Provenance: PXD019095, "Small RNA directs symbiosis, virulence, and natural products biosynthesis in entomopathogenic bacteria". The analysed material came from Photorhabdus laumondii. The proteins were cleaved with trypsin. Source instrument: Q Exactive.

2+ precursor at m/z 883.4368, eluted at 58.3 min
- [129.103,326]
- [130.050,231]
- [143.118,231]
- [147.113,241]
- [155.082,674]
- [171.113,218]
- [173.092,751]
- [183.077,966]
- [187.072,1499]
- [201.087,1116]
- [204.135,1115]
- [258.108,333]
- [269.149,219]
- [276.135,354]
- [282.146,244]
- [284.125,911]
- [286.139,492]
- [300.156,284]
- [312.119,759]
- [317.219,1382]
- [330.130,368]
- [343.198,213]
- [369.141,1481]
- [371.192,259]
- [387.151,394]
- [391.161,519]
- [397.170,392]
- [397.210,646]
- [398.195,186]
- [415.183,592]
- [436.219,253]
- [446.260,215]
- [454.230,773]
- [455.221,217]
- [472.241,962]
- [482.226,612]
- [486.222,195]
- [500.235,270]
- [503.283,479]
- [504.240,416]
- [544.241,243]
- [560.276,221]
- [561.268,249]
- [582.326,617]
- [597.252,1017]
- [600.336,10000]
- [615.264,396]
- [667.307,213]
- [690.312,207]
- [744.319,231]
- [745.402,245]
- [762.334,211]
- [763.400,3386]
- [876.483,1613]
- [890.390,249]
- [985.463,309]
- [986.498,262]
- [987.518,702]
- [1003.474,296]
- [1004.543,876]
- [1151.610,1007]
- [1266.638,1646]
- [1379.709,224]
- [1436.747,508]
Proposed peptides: {"EAEGLDFQLYPGELGK": 0.99}
Modified residues: none
Precursor mass error: +1.1 ppm
Intensity explained: 92%
Bonds covered: 14 of 15
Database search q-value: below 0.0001
From protein: Probable Fe(2+)-trafficking protein (plu1168, Q7N7I1)
Protein positions: 13-28
Species: Photorhabdus laumondii
Measured neutral mass: 1764.859 Da
Fragment assignments: {"129.103": "y1-H2O", "143.118": "internal GL-CO", "147.113": "y1", "155.082": "internal PG", "171.113": "internal GL", "173.092": "a2", "183.077": "b2-H2O", "187.072": "internal EG", "201.087": "b2", "204.135": "y2", "258.108": "internal AEG", "276.135": "internal FQ", "282.146": "internal EGL-H2O", "284.125": "internal PGE", "286.139": "internal GLD", "300.156": "internal EGL", "312.119": "b3-H2O", "317.219": "y3", "330.130": "b3", "369.141": "b4-H2O", "371.192": "internal AEGL", "387.151": "b4", "391.161": "internal DFQ", "397.210": "internal PGEL", "415.183": "internal EGLD", "446.260": "y4", "454.230": "internal PGELG", "472.241": "a5", "482.226": "b5-H2O", "500.235": "b5", "503.283": "y5", "504.240": "internal LDFQ", "582.326": "y6-H2O", "597.252": "b6-H2O", "600.336": "y6", "615.264": "b6", "744.319": "b7-H2O", "762.334": "b7", "763.400": "y7", "876.483": "y8", "890.390": "b8", "985.463": "b9-H2O", "987.518": "y9-NH3", "1003.474": "b9", "1004.543": "y9", "1151.610": "y10", "1266.638": "y11", "1436.747": "y13"}